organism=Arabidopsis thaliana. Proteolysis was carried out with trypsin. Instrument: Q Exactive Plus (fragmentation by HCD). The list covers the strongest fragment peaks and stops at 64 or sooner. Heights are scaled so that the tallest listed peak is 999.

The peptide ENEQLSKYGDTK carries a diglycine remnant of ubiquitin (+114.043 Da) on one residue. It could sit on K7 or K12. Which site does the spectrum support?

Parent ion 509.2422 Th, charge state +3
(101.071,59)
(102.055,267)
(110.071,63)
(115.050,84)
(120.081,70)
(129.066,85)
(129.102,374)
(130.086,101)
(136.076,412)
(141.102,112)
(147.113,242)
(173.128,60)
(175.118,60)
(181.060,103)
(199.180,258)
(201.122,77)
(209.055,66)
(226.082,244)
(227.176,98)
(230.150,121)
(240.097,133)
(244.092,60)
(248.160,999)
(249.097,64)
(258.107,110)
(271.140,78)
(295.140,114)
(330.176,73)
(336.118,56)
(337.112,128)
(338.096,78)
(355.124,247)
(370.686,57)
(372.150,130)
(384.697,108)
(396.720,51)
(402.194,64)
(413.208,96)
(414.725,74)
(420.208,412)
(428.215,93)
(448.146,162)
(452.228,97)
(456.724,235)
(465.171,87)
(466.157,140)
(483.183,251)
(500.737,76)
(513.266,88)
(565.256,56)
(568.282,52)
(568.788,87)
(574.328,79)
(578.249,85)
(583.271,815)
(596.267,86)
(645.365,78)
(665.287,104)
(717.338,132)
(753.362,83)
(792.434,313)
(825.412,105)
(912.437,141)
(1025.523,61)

ion(s): y2 at 248.160, y4 at 420.208 and y5 at 583.271 | fits: K7 | does not fit: K12. ENEQLSK[GG]YGDTK, with K7 as the site.

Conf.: very strong, 99%
Annotated peaks: 248.160 = y2 | 583.271 = y5 | 136.076 = Y immonium | 420.208 = y4 | 129.102 = y1-H2O | 102.055 = a1 | 483.183 = b4-H2O | 355.124 = b3-H2O | 226.082 = b2-H2O | 147.113 = y1 | 456.724 = y7 2+ | 912.437 = y7 | 240.097 = int(EQ-H2O) | 372.150 = int(NEQ) | 230.150 = y2-H2O | 258.107 = int(EQ) | 825.412 = y6 | 130.086 = y1-NH3 | 413.208 = y6 2+ | 428.215 = y10 3+ | 513.266 = y8 2+ | 596.267 = b5-H2O | 201.122 = int(LS) | 330.176 = int(SK[GG]) | 402.194 = y4-H2O | 1025.523 = y8 | 173.128 = int(LS-CO) | 244.092 = b2 | 101.071 = Q immonium | 336.118 = int(YGD) | 565.256 = y5-H2O